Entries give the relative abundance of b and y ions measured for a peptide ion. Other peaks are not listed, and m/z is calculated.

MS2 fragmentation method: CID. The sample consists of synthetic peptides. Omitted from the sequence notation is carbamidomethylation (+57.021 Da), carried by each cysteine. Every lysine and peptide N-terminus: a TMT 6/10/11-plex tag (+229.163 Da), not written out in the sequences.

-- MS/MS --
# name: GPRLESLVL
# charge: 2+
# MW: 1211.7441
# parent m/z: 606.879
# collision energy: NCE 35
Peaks
541.332: 100 b(8)²⁺
491.798: 54 b(7)²⁺
982.588: 16 b(7)
391.740: 14 b(5)²⁺
435.256: 12 b(6)²⁺
1081.657: 4 b(8)
540.346: 3 b(3)
869.504: 3 b(6)
231.170: 2 y(2)
926.567: 2 y(8)
287.192: 1 b(1)
782.472: 1 b(5)

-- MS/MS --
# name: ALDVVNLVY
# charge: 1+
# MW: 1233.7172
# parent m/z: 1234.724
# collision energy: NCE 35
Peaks
1053.651: 100 b(8)
954.582: 94 b(7)
841.498: 65 b(6)
529.318: 45 b(3)
727.455: 39 b(5)
628.387: 29 b(4)
414.291: 4 b(2)

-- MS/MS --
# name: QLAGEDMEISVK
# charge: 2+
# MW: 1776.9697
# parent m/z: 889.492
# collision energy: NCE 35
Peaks
843.441: 100 b(6)
935.543: 95 y(6)
1103.524: 56 b(8)
1236.634: 51 y(9)
1307.671: 46 y(10)
376.276: 44 y(1)
562.376: 44 y(3)
675.460: 44 y(4)
1420.755: 41 y(11)
358.229: 39 b(1)
1216.608: 37 b(9)
471.313: 32 b(2)
542.350: 32 b(3)
1050.570: 29 y(7)
728.414: 24 b(5)
475.344: 17 y(2)
804.503: 17 y(5)
1303.640: 17 b(10)
1402.708: 15 b(11)
599.371: 12 b(4)
974.481: 12 b(7)
1179.613: 12 y(8)

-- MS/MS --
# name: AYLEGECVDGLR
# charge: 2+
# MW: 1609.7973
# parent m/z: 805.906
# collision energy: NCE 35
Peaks
1266.587: 100 b(9)
345.224: 73 y(3)
706.397: 44 b(4)
905.415: 40 y(8)
892.461: 28 b(6)
464.271: 23 b(2)
577.355: 22 b(3)
1034.457: 21 y(9)
1310.604: 21 y(11)
719.350: 18 y(6)
1147.541: 18 y(10)
301.207: 15 b(1)
1052.492: 11 b(7)
763.419: 9 b(5)
1151.560: 9 b(8)
1436.693: 7 b(11)
1323.609: 6 b(10)
559.320: 3 y(5)
848.393: 3 y(7)
460.251: 2 y(4)

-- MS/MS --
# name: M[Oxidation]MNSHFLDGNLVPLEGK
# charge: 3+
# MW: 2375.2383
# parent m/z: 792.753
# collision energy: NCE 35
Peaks
772.477: 100 y(5)
753.358: 94 b(11)²⁺
696.816: 48 b(10)²⁺
802.892: 25 b(12)²⁺
611.283: 12 b(8)²⁺
871.545: 11 y(6)
562.340: 6 y(3)
433.297: 5 y(2)
972.481: 5 b(15)²⁺
497.228: 4 b(6)²⁺
553.770: 4 b(7)²⁺
846.380: 4 b(5)
386.742: 3 y(5)²⁺
639.794: 3 b(9)²⁺
675.424: 3 y(4)
765.940: 3 y(12)²⁺
376.276: 2 y(1)
423.694: 2 b(5)²⁺
984.629: 2 y(7)
993.448: 2 b(6)
1106.532: 2 b(7)
1155.693: 2 y(9)
1604.776: 2 b(12)
377.206: 1 b(1)
709.321: 1 b(4)
1000.992: 1 b(16)²⁺